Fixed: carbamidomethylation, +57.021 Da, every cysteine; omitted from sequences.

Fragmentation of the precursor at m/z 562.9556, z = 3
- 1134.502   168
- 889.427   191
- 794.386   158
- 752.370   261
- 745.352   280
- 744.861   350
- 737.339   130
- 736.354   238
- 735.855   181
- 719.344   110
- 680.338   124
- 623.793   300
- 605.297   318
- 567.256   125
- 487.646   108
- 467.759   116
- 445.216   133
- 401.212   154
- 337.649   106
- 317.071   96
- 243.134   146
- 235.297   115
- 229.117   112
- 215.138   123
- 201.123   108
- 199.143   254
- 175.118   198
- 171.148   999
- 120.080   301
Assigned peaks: 175.12 [y1+ +R] | 401.21 [y3+ +PE] | 605.30 [y5+ +GF] | 752.37 [y6+ +F] | 889.43 [y7+ +H] | 445.22 [y7++] | 567.26 [y9++ +ED] | 623.79 [y10++ +L] | 680.34 [y11++ +L] | 744.86 [y12++ +E] | 794.39 [y13++ +V] | 199.14 [b2+ +VV] | 735.86 [y12-H2O++] | 171.15 [a2+] | 201.12 [int VE-CO] | 215.14 [int EL-CO] | 229.12 [int VE] | 243.13 [int EL] | 120.08 [imm. F] | 736.35 [y12-H2O++ 13C]
Top candidate: VVELLEDHFGFPER (confidence 99%)
Theoretical neutral mass: 1685.8413 Da
Precursor error: +2.2 ppm
From protein: Diacylglycerol kinase (dgk-4, H2KZC9)
Residues: 1090-1103
Taxon: Caenorhabditis elegans
Neutral mass: 1685.845 Da

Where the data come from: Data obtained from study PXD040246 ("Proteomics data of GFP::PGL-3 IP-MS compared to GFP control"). Sample: Caenorhabditis elegans. Experimental condition: material: embryos; treatment: heat stress (26 °C); extract: GFP-Trap immunoprecipitation. The digesting enzyme was trypsin. Instrument = Orbitrap Exploris 480; fragmentation = HCD.